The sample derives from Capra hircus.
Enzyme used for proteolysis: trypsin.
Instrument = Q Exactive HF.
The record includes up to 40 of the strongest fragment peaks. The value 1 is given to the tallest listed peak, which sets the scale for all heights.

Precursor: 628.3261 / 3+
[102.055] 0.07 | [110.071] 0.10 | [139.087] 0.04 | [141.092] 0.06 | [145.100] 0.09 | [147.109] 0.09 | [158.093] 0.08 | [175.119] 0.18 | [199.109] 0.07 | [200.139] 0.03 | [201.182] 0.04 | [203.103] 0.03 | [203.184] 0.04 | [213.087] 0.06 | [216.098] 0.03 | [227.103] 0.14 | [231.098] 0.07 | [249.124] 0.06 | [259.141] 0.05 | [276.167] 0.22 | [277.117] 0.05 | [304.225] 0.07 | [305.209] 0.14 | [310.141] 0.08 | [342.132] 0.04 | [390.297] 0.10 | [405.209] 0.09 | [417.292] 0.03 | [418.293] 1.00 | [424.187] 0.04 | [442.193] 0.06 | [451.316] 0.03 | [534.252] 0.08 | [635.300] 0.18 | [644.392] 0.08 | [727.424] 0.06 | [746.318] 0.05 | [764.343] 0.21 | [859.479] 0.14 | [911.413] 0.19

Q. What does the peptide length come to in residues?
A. Residue count: 13.

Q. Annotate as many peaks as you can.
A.
175.119: y1 +R
276.167: y2 +T
405.209: y3 +E
534.252: y4 +E
635.300: y5 +T
764.343: y6 +E
911.413: y7 +F
418.293: b1 +[iTRAQ8plex]-L
644.392: b3 +PE
859.479: b5 +TN
158.093: y1-NH3
259.141: y2-NH3
727.424: b4-H2O
199.109: internal-PE-CO
203.103: internal-ET-CO
213.087: internal-ET-H2O
216.098: internal-TN
227.103: internal-PE
231.098: internal-ET
249.124: internal-FE-CO
277.117: internal-FE
442.193: internal-PETN
102.055: Imm-E

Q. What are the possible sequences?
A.
* [iTRAQ8plex]-LPETNLFETEETR (confidence 0.99)

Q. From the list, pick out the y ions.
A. y1, y2, y3, y4, y5, y6 and y7.

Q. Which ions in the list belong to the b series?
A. b1, b3 and b5.